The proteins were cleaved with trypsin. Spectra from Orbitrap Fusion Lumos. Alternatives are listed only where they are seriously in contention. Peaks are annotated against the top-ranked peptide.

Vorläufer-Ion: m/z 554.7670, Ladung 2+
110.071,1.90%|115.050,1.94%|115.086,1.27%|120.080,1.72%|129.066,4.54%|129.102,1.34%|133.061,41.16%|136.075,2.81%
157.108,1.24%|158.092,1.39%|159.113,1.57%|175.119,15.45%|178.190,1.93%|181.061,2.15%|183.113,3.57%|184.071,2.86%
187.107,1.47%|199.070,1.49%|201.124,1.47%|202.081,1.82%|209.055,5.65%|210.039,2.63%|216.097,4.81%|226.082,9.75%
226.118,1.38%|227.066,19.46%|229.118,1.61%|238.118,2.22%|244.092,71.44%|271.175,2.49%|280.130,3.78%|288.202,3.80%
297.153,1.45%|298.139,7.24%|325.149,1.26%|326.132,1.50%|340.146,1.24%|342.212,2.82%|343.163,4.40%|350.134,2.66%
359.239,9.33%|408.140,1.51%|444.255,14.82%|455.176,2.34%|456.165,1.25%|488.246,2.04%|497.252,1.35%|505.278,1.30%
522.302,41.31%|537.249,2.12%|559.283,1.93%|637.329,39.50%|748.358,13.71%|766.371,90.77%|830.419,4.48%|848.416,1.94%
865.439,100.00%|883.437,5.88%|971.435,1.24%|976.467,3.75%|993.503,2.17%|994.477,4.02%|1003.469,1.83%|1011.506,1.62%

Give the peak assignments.
y1 +R	175.12
y2 +L	288.20
y3 +A	359.24
y4 +Y	522.30
y5 +D	637.33
y6 +E	766.37
y7 +V	865.44
y8 +Q	993.50
y8++	497.25
b2 +DQ	244.09
b3 +V	343.16
y1-H2O	157.11
y1-NH3	158.09
y2-NH3	271.18
y3-NH3	342.21
y4-NH3	505.28
y6-H2O	748.36
y7-NH3	848.42
y8-NH3	976.47
y8-H2O++	488.25
b2-H2O	226.08
b2-NH3	227.07
b3-H2O	325.15
b3-NH3	326.13
b4-NH3	455.18
a2	216.10
int. VE-CO	201.12
int. VE	229.12
int. DYA	350.13
int. EDY	408.14
immonium Y	136.08

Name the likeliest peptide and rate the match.
DQVEDYALR
ID confidence: confident
Other candidates: none

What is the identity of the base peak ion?
The peak at m/z 865.439 is y7: the last 7 residues (VEDYALR), charge 1+.

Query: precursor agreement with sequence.
Calc. m/z 554.7671, error -0.2 ppm.

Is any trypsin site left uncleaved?
It has none.

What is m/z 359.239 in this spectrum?
The signal at m/z 359.239 corresponds to y3, namely the last 3 residues (ALR), charge 1+.